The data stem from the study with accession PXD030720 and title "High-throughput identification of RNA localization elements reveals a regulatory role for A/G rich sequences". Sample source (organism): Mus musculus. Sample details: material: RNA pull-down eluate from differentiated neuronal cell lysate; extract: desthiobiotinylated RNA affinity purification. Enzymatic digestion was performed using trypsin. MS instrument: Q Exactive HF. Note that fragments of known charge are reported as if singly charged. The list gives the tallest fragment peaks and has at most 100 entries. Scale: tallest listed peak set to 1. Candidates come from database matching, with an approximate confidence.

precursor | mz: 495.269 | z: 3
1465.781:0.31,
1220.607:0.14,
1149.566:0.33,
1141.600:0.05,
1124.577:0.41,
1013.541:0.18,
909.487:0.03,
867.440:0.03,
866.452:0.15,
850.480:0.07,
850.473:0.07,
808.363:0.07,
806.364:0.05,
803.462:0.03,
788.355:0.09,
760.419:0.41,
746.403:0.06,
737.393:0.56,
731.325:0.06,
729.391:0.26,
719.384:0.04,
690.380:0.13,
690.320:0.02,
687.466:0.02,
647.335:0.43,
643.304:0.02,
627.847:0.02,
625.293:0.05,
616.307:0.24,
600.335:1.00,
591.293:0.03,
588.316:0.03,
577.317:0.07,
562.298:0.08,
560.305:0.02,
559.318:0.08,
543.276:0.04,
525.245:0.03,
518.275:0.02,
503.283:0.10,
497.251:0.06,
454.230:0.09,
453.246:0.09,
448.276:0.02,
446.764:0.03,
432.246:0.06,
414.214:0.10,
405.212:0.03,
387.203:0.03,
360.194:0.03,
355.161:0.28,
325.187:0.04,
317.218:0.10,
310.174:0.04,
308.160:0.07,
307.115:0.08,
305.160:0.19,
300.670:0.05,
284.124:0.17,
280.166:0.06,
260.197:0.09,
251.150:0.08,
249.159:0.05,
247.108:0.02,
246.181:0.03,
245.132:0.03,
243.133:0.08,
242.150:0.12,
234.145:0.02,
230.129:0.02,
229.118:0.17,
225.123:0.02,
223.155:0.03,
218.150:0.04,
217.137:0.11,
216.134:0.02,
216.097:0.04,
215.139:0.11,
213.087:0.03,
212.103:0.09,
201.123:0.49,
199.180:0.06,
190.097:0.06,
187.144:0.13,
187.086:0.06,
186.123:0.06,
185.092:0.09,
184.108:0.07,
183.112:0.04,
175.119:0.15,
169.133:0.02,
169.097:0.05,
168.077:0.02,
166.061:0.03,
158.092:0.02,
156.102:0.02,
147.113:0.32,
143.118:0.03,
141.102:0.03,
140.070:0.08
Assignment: QTIQYIHPADAVK [99%]
Modifications: none
Chemical formula: C67H106N18O20
Matched intensity: 55%
Backbone bonds with an ion: 11 of 12
Protein match: RNA cytidine acetyltransferase (Nat10, Q8K224)
Position in protein: 366-378
Fragment assignments: int. PA-CO = 141.102 | y1 = 147.113 | int. PA = 169.097 | int. TI-CO = 187.144 | b2-H2O = 212.103 | b2-NH3 = 213.087 | int. TI = 215.139 | int. IH-CO = 223.155 | int. IQ = 242.150 | y2 = 246.181 | int. IH = 251.150 | int. PAD = 284.124 | y6 2+ = 300.670 | y3 = 317.218 | b3-H2O = 325.187 | int. PADA = 355.161 | y7-H2O 2+ = 360.194 | int. IQY = 405.212 | int. YIH = 414.214 | y4 = 432.246 | b4-H2O = 453.246 | b4-NH3 = 454.230 | y5 = 503.283 | y10-H2O 2+ = 562.298 | y6 = 600.335 | b5-H2O = 616.307 | y11 2+ = 627.847 | y7-H2O = 719.384 | b6-H2O = 729.391 | y7 = 737.393 | y8 = 850.480 | b7-H2O = 866.452 | b7-NH3 = 867.440 | y9 = 1013.541 | y10-NH3 = 1124.577 | y10 = 1141.600 | b10-H2O = 1149.566 | b11-H2O = 1220.607